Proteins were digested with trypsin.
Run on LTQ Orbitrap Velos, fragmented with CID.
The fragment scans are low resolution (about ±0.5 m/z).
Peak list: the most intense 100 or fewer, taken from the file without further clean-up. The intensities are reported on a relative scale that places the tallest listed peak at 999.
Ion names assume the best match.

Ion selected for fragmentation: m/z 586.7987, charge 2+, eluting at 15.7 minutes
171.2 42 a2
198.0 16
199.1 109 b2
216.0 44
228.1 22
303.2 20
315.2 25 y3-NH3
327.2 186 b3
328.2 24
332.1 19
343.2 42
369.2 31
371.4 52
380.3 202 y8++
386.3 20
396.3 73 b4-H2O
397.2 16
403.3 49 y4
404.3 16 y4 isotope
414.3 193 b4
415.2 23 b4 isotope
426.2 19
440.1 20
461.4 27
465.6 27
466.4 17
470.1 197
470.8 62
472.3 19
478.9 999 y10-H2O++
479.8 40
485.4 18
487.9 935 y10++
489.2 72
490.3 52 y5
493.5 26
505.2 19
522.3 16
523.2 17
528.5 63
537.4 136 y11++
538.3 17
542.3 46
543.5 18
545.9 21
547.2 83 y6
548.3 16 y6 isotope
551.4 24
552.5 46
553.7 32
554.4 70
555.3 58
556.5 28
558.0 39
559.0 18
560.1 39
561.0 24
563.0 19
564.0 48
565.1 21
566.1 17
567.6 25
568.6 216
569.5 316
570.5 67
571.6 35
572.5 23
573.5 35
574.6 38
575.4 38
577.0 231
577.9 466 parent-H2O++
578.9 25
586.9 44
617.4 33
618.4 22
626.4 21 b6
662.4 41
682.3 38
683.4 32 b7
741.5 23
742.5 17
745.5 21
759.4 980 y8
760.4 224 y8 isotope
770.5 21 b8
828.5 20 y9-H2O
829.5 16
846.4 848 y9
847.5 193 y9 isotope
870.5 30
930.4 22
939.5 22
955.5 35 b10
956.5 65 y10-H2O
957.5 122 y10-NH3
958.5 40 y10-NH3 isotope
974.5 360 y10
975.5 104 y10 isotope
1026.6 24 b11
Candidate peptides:
1) VVQSPN[+0.9840]GSANAK - 98%
Modified residues: deamidation on N6
Formula: C48H81N15O19
Theoretical neutral mass: 1171.5833 Da
Mass error: -0.4 ppm
Cleavages seen: 9 of 11
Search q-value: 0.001
Observed mass: 1171.583 Da
Residues whose order the peaks leave open: P5-N6, A9-N10